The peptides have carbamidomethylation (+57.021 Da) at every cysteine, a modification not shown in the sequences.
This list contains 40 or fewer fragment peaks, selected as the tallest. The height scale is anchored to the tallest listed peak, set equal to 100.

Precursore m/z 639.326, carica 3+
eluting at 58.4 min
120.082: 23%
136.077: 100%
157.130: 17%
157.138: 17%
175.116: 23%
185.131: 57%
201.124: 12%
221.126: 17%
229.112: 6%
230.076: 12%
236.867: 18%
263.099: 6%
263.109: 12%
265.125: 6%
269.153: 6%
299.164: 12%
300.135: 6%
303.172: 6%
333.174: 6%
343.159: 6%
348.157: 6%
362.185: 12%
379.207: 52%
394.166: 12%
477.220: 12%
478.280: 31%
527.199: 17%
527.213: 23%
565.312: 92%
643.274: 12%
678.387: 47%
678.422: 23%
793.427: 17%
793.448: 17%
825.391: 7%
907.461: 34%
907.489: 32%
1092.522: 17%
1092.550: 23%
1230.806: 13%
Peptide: ALYTFDIGQNDLSVGFR
Estimated probability: 0.99
Bond coverage: 9 of 16 | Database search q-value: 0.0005 | Neutral mass: 1914.956 Da
Matched peaks: 136.08: Y immonium; 565.31: y5; 185.13: b2; 379.21: y3; 678.39: y6; 907.46: y8; 478.28: y4; 120.08: F immonium; 175.12: y1; 527.21: int YTFD; 1092.55: y10; 157.13: a2; 793.43: y7; 201.12: int LS; 230.08: int ND; 362.19: y3-NH3; 263.10: int FD; 300.14: int GQN; 343.16: int NDL

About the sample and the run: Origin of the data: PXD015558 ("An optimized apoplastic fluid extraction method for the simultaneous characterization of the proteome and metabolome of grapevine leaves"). The sample was obtained from Vitis vinifera. Sample conditions: material: leaf apoplastic fluid; extract: apoplastic proteins, methanol/ammonium acetate precipitated, in-gel trypsin digest. Enzymatic digestion was performed using trypsin. The instrument was TripleTOF 6600.